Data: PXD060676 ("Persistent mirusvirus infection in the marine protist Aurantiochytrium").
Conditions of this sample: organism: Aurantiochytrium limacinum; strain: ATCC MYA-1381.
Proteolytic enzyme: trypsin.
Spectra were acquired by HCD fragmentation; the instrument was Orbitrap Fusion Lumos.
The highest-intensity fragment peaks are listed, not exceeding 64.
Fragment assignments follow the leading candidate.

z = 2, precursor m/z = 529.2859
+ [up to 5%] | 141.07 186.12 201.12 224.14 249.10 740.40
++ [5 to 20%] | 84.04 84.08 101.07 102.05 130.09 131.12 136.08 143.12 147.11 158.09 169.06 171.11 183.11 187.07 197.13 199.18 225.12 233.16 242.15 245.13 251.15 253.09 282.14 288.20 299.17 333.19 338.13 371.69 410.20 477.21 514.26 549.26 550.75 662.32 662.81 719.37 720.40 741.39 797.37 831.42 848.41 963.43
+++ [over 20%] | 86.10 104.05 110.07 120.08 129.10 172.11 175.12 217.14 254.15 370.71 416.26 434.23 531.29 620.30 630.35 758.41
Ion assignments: {"y1 +R": 175.12, "y2 +I": 288.20, "y3 +Q": 416.26, "y4 +D": 531.29, "y5 +V": 630.35, "y6 +Q": 758.41, "b2 +EG": 187.07, "y1-17": 158.09, "y4-17": 514.26, "y6-18": 740.40, "y6-17": 741.39, "y6-18^2": 370.71, "b2-18": 169.06, "b3-18": 282.14, "b4-18": 410.20, "a1": 102.05, "GI-28 internal": 143.12, "GI internal": 171.11, "IQ internal": 242.15, "GIQ internal": 299.17, "immonium E-18": 84.04, "immonium L/I": 86.10, "immonium Q": 101.07}
Possible peptides:
- EGIQVDQIR: 0.99
Modified residues: none; Chemical formula: C44H76N14O16; Theoretical neutral mass: 1056.5564 Da; Precursor error: +0.8 ppm; Cleavages seen: 7 of 8; Measured neutral mass: 1056.557 Da